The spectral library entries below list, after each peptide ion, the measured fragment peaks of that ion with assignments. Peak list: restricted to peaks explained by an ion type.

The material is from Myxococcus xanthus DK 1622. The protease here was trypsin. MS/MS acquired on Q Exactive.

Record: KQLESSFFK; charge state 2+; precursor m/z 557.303
84.0452:0.14 "E-H2O immonium"
84.0815:1.00 "K-NH3 immonium"
86.0972:0.85 "L/I immonium"
101.0715:0.22 "Q immonium"
101.1079:0.09 "a1"
102.0555:0.09 "E immonium"
120.0811:0.65 "F immonium"
129.1025:0.95 "y1-H2O"
130.0862:0.19 "y1-NH3"
147.1130:0.36 "y1"
239.1501:0.11 "b2-H2O"
240.1339:0.11 "b2-NH3"
257.1602:0.04 "b2"
294.1810:0.15 "y2"
548.7858:0.04 "p-NH3++"
615.3144:0.08 "y5"
744.3558:0.07 "y6"
820.4142:0.04 "b7"
857.4443:0.15 "y7"
985.4894:0.08 "y8"
Estimated probability: 99%